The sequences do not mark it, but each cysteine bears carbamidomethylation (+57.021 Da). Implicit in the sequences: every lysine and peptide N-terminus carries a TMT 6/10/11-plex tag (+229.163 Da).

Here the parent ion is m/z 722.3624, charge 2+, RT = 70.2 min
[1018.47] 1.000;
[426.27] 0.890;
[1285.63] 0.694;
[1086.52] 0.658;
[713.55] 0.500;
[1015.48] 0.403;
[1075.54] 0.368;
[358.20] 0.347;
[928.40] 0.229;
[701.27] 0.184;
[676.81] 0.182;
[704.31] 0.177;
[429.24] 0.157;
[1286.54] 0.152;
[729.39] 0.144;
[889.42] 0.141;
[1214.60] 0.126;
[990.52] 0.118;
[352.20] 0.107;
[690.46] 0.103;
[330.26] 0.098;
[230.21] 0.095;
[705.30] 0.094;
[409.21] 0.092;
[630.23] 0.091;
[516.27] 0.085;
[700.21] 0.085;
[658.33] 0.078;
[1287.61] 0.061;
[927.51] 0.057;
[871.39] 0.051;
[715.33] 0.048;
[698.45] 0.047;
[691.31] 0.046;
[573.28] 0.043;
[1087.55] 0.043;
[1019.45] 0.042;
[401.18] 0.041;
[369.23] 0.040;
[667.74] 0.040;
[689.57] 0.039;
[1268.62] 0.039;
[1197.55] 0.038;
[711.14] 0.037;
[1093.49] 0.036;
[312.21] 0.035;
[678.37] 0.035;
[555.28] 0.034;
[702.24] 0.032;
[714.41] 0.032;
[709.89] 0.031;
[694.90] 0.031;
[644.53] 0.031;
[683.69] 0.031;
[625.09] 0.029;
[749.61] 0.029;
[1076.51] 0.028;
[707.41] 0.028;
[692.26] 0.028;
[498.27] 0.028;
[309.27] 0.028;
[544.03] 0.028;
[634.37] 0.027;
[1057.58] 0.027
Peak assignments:
| m/z | ion |
|---|---|
| 330.26 | a1 |
| 352.20 | y3-NH3 |
| 358.20 | b1 |
| 369.23 | y3 |
| 401.18 | a2 |
| 409.21 | y4-NH3 |
| 426.27 | y4 |
| 429.24 | b2 |
| 498.27 | b3-H2O |
| 516.27 | b3 |
| 573.28 | b4 |
| 630.23 | b5 |
| 713.55 | prec-H2O^2+ |
| 715.33 | y6 |
| 729.39 | b6 |
| 889.42 | b7 |
| 928.40 | y9 |
| 990.52 | a8 |
| 1015.48 | y10 |
| 1018.47 | b8 |
| 1019.45 | b8 iso1 |
| 1057.58 | b9-H2O |
| 1075.54 | b9 |
| 1076.51 | b9 iso1 |
| 1086.52 | y11 |
| 1087.55 | y11 iso1 |
What it could be:
1. QASGGVCEGPPR: 99%
PTMs: only the fixed ones
Theoretical neutral mass: 1442.7139 Da
Error: -2.5 ppm
Matched intensity: 66%
Bonds covered: 9 of 11
Protein: ADAMTS-like protein 2 (Adamtsl2, A6JTK4)
Location: 420-431

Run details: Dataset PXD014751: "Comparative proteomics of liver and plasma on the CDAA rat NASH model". The sample analysed here came from Rattus norvegicus. Proteins were proteolysed with trypsin. The instrument in this experiment was Orbitrap Fusion Lumos; ions were fragmented by CID. Low-resolution MS/MS; allow 0.5 m/z on fragment masses.